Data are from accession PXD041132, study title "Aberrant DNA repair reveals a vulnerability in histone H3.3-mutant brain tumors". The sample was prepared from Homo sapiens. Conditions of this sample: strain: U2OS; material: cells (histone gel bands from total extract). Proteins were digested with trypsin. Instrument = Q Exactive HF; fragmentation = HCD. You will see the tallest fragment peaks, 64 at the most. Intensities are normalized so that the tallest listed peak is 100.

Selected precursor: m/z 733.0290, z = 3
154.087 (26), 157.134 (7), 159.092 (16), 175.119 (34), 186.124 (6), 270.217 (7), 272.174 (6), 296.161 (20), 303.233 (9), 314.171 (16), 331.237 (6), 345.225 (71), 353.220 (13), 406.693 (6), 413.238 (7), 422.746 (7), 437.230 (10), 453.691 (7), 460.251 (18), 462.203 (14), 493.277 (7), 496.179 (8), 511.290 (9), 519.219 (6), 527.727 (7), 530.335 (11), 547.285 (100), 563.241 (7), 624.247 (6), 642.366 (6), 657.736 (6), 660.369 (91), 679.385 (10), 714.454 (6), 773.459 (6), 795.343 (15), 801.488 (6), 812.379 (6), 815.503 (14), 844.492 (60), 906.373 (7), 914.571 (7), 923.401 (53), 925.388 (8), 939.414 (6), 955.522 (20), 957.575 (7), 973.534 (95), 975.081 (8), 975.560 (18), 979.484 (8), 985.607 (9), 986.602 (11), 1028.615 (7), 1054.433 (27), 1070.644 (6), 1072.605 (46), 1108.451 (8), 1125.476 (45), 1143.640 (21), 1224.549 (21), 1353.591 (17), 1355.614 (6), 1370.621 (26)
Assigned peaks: 175.12 y1; 345.23 y3; 460.25 y4; 547.29 y5; 660.37 y6; 844.49 y7; 422.75 y7^2; 973.53 y8; 1072.61 y9; 1143.64 y10; 437.23 b3; 795.34 b6; 923.40 b7; 462.20 b7^2; 1054.43 b8; 527.73 b8^2; 1125.48 b9; 563.24 b9^2; 1224.55 b10; 1353.59 b11; 955.52 y8-H2O; 906.37 b7-NH3; 453.69 b7-NH3^2; 1108.45 b9-NH3; 272.17 a2; 296.16 internal EK(+56.03)-H2O; 314.17 internal EK(+56.03); 413.24 internal VEK(+56.03); 496.18 internal HNED; 159.09 W immonium
Sequence: WLHNEDQMAVEK(+56.03)LSDGIR - 90%
Mods: propionylation on K12
Formula: C95H149N27O31S
Error: +0.8 ppm
Intensity explained: 74%
Cleavages seen: 12 of 17
Protein match: Transaldolase (TALDO1, P37837)
Species: Homo sapiens
Order not shown by the fragments: W1-H3, N4-D6, G16-I17